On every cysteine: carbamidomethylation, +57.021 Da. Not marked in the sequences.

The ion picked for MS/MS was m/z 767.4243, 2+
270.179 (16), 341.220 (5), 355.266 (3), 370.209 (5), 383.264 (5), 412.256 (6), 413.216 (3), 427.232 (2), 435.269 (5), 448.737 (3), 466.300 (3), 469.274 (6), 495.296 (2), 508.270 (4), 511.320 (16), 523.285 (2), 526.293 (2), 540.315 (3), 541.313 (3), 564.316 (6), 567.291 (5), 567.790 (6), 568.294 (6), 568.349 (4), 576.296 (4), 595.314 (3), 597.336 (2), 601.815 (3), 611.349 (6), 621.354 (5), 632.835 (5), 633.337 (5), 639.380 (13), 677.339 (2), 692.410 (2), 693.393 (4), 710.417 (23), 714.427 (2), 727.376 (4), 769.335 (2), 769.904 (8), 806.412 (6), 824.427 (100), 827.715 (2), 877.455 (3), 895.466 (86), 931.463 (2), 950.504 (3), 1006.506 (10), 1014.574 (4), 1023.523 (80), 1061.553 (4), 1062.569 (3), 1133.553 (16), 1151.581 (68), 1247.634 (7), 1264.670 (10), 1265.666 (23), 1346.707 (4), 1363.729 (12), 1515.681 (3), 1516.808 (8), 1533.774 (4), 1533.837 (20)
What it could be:
  VAVIQQAPYEFLR - 0.99
PTMs: none | Chemical formula: C72H112N18O19 | Error: -0.7 ppm | Cleavages seen: 9 of 12 | Neutral mass: 1532.834 Da | Order taken from the database: V1-A2, F11-R13
Interpreted peaks:
270.179 16 b3
341.220 5 int. VIQ
355.266 3 ?
370.209 5 int. IQQ
383.264 5 b4
412.256 6 int. AVIQ
413.216 3 ?
427.232 2 ?
435.269 5 y3
448.737 3 ?
466.300 3 ?
469.274 6 int. VIQQ
495.296 2 ?
508.270 4 ?
511.320 16 b5
523.285 2 ?
526.293 2 ?
540.315 3 ?
541.313 3 ?
564.316 6 y4
567.291 5 y9-H2O++
567.790 6 y9-H2O++ 13C
568.294 6 y9-H2O++ 13C2
568.349 4 ?
576.296 4 y9++
595.314 3 ?
597.336 2 ?
601.815 3 ?
611.349 6 ?
621.354 5 ?
632.835 5 y10++
633.337 5 y10++ 13C
639.380 13 b6
677.339 2 ?
692.410 2 b7-H2O
693.393 4 b7-NH3
710.417 23 b7
714.427 2 ?
727.376 4 y5
769.335 2 ?
769.904 8 ?
806.412 6 y6-H2O
824.427 100 y6
827.715 2 ?
877.455 3 y7-H2O
895.466 86 y7
931.463 2 ?
950.504 3 ?
1006.506 10 ?
1014.574 4 ?
1023.523 80 y8
1061.553 4 ?
1062.569 3 ?
1133.553 16 ?
1151.581 68 y9
1247.634 7 y10-NH3
1264.670 10 y10
1265.666 23 ?
1346.707 4 y11-NH3
1363.729 12 y11
1515.681 3 ?
1516.808 8 ?
1533.774 4 ?
1533.837 20 precursor

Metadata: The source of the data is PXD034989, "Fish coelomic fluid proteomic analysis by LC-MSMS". Protease used: trypsin. Instrument used: timsTOF Pro.